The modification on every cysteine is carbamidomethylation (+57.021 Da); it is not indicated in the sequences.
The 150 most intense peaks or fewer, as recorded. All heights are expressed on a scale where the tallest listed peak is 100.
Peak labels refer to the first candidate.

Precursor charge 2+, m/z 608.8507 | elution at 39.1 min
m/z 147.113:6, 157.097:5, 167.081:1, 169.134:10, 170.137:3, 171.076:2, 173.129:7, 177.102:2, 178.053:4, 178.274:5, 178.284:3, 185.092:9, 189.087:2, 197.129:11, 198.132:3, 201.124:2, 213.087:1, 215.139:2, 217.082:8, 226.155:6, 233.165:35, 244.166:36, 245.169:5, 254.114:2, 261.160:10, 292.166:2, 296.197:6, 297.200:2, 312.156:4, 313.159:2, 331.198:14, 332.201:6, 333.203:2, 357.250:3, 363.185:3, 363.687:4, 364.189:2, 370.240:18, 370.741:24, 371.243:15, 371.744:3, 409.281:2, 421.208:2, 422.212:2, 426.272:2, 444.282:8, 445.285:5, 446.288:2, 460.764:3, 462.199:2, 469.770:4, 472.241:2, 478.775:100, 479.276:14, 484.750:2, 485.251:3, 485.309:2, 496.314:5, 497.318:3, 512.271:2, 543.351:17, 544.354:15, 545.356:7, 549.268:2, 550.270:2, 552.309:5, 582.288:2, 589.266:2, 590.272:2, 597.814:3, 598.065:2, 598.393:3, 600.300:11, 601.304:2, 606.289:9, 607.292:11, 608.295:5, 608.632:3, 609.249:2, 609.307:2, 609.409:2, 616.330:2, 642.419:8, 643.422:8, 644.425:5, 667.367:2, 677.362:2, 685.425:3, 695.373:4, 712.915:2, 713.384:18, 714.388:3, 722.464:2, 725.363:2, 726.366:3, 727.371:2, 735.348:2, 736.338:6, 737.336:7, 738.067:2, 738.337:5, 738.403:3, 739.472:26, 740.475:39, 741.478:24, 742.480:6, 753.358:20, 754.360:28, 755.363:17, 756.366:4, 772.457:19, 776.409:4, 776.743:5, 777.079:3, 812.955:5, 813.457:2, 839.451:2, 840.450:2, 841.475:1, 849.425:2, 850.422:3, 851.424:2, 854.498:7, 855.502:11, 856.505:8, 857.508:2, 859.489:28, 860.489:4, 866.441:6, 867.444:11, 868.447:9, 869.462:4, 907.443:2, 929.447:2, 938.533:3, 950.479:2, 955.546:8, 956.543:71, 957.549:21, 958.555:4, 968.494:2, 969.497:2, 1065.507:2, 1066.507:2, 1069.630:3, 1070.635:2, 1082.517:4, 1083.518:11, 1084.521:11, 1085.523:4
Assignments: 478.775 [y9 2+] | 956.543 [y9] | 244.166 [y2] | 233.165 [a2] | 859.489 [y8] | 957.549 [y9 isotope] | 772.457 [y7] | 479.276 [y9 2+ isotope] | 600.300 [internal PSSSLQ] | 261.160 [b2] | 147.113 [y1] | 226.155 [y2-H2O] | 245.169 [y2 isotope] | 552.309 [y10 2+] | 958.555 [y9 2nd isotope] | 469.770 [y9-H2O 2+] | 860.489 [y8 isotope] | 598.393 [y5] | 685.425 [y6] | 938.533 [y9-H2O] | 357.250 [y3] | 472.241 [internal PSSSL] | 485.309 [y4] | 601.304 [internal PSSSLQ isotope] | 841.475 [y8-H2O]
Match: LFPSSSLQIPK (0.99)
Mods: none
Molecular formula: C57H93N13O16
Monoisotopic mass: 1215.6863 Da
Precursor mass error: +0.4 ppm
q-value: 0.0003
Protein match: Ubiquitin carboxyl-terminal hydrolase 53 (USP53, Q70EK8)
Species: Homo sapiens
Observed mass: 1215.687 Da
Likely co-fragmented peptide: KYEQGFITDPVVLSPK (3+), giving 292.166 [b2] | 331.198 [y3] | 421.208 [b3] | 444.282 [y4] | 543.351 [y5] | 549.268 [b4] | 606.289 [b5] | 642.419 [y6] | 739.472 [y7] | 753.358 [b6] | 854.498 [y8] | 866.441 [b7] | 955.546 [y9] | 1082.517 [b9]

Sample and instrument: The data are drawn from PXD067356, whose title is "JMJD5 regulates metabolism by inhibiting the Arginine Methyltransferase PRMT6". Species listed for the study: Homo sapiens and Mus musculus. Conditions of this sample: genotype: JMJD5 wild type. Cleavage enzyme: trypsin. Instrument: Orbitrap Fusion Lumos; fragmentation: HCD.